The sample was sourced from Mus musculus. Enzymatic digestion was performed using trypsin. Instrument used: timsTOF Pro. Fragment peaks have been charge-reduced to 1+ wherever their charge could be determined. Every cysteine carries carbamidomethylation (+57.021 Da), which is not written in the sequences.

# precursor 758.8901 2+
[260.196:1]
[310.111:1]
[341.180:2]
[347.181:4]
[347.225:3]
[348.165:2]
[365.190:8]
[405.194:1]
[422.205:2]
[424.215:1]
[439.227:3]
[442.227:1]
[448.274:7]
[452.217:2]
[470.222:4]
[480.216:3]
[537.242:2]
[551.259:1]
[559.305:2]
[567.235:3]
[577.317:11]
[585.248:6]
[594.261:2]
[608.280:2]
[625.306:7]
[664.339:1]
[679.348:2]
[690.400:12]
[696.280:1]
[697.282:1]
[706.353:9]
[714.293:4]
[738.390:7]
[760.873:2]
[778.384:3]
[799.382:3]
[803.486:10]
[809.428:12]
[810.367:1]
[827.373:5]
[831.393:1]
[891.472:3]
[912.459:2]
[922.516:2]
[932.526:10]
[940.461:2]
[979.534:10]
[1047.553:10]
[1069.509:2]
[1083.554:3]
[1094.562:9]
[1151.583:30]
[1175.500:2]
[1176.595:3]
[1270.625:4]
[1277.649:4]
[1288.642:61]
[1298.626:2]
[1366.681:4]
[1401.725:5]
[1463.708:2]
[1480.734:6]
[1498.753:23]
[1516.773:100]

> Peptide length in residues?
13 residues in total.

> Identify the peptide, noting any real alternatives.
{"[-17.0265]-QKTEDELLETSLK": "firm, 99%"}

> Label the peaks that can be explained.
260.196  y2
341.180  b3
347.225  y3
442.227  a4
448.274  y4
452.217  b4-H2O
470.222  b4
559.305  y5-H2O
567.235  b5-H2O
577.317  y5
585.248  b5
690.400  y6
696.280  b6-H2O
714.293  b6
799.382  a7
803.486  y7
827.373  b7
912.459  a8
932.526  y8
940.461  b8
1047.553  y9
1069.509  b9
1176.595  y10
1277.649  y11
1516.773  precursor

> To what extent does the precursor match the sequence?
Theoretical m/z 758.8907; mass error -0.8 ppm.

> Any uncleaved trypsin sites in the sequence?
Count: 1. Location: after K2.

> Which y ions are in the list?
y2, y3, y4, y5, y6, y7, y8, y9, y10 and y11.